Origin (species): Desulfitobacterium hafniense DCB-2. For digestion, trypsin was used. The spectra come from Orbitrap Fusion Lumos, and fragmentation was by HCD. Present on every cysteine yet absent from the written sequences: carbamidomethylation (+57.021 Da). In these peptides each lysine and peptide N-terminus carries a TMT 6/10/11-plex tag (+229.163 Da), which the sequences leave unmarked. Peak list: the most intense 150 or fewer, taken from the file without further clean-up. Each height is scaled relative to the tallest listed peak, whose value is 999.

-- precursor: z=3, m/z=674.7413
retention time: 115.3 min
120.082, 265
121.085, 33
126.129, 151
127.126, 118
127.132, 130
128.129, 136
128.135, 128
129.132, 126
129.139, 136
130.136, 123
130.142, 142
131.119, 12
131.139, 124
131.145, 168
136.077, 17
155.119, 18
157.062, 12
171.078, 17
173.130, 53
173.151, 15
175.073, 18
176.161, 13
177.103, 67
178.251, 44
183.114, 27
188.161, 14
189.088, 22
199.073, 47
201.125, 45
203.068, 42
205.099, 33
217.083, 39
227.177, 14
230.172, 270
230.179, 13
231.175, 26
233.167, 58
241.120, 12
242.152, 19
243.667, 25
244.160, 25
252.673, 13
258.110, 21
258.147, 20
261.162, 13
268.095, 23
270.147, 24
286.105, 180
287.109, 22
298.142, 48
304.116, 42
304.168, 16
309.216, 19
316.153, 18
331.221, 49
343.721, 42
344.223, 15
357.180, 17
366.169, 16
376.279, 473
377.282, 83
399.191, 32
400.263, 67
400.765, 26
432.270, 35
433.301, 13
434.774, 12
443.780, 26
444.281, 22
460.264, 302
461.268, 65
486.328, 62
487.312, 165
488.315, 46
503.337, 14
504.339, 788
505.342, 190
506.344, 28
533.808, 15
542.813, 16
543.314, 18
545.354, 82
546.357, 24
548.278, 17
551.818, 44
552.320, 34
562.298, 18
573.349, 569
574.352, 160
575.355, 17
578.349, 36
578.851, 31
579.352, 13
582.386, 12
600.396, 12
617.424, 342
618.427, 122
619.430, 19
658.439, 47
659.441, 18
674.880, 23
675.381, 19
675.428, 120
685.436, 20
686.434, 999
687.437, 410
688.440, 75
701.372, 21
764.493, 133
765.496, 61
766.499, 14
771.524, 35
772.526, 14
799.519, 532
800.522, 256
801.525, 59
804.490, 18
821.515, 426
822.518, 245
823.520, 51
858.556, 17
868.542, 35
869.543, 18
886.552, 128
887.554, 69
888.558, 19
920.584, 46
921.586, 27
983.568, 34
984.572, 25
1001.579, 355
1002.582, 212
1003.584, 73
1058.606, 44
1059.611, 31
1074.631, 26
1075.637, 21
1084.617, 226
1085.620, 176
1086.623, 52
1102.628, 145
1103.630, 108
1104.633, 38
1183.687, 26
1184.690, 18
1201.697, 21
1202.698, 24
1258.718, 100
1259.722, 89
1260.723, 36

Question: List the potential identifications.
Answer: TEILLSDTVGFIQK (near certain)

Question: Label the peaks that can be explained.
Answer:
m/z 120.082: imm(F)
m/z 121.085: imm(F) 13C
m/z 126.129: reporter ion
m/z 127.126: reporter ion
m/z 127.132: reporter ion
m/z 128.129: reporter ion
m/z 128.135: reporter ion
m/z 129.132: reporter ion
m/z 129.139: reporter ion
m/z 130.136: reporter ion
m/z 130.142: reporter ion
m/z 131.139: reporter ion
m/z 131.145: reporter ion
m/z 173.130: internal-LS-CO
m/z 175.073: internal-SD-CO
m/z 177.103: internal-GF-CO
m/z 183.114: internal-LS-H2O
m/z 189.088: internal-DT-CO
m/z 199.073: internal-DT-H2O
m/z 201.125: internal-LS
m/z 203.068: internal-SD
m/z 205.099: internal-GF
m/z 217.083: internal-DT
m/z 227.177: internal-IL
m/z 230.172: tag ion
m/z 231.175: tag ion 13C
m/z 233.167: internal-FI-CO
m/z 242.152: internal-IQ
m/z 244.160: y2-NH3++
m/z 252.673: y2++
m/z 258.147: internal-TVG
m/z 261.162: internal-FI
m/z 286.105: internal-SDT-H2O
m/z 287.109: internal-SDT-H2O 13C
m/z 298.142: internal-LSD-H2O
m/z 304.116: internal-SDT
m/z 304.168: internal-VGF
m/z 309.216: y3++
m/z 316.153: internal-LSD
m/z 331.221: b1
m/z 376.279: y1
m/z 377.282: y1 13C
m/z 432.270: a2
m/z 460.264: b2
m/z 461.268: b2 13C
m/z 486.328: y2-H2O
m/z 487.312: y2-NH3
m/z 488.315: y2-NH3 13C
m/z 504.339: y2
m/z 505.342: y2 13C
m/z 506.344: y2 13C2
m/z 545.354: a3
m/z 546.357: a3 13C
m/z 573.349: b3
m/z 574.352: b3 13C
m/z 575.355: b3 13C2
m/z 600.396: y3-NH3
m/z 617.424: y3
m/z 618.427: y3 13C
m/z 619.430: y3 13C2
m/z 658.439: a4
m/z 659.441: a4 13C
m/z 686.434: b4
m/z 687.437: b4 13C
m/z 688.440: b4 13C2
m/z 764.493: y4
m/z 765.496: y4 13C
m/z 766.499: y4 13C2
m/z 771.524: a5
m/z 772.526: a5 13C
m/z 799.519: b5
m/z 800.522: b5 13C
m/z 801.525: b5 13C2
m/z 804.490: y5-NH3
m/z 821.515: y5
m/z 822.518: y5 13C
m/z 823.520: y5 13C2
m/z 858.556: a6
m/z 868.542: b6-H2O
m/z 869.543: b6-H2O 13C
m/z 886.552: b6
m/z 887.554: b6 13C
m/z 888.558: b6 13C2
m/z 920.584: y6
m/z 921.586: y6 13C
m/z 983.568: b7-H2O
m/z 984.572: b7-H2O 13C
m/z 1001.579: b7
m/z 1002.582: b7 13C
m/z 1003.584: b7 13C2
m/z 1074.631: a8
m/z 1075.637: a8 13C
m/z 1084.617: b8-H2O
m/z 1085.620: b8-H2O 13C
m/z 1086.623: b8-H2O 13C2
m/z 1102.628: b8
m/z 1103.630: b8 13C
m/z 1104.633: b8 13C2
m/z 1183.687: b9-H2O
m/z 1184.690: b9-H2O 13C
m/z 1201.697: b9
m/z 1202.698: b9 13C
m/z 1258.718: b10
m/z 1259.722: b10 13C
m/z 1260.723: b10 13C2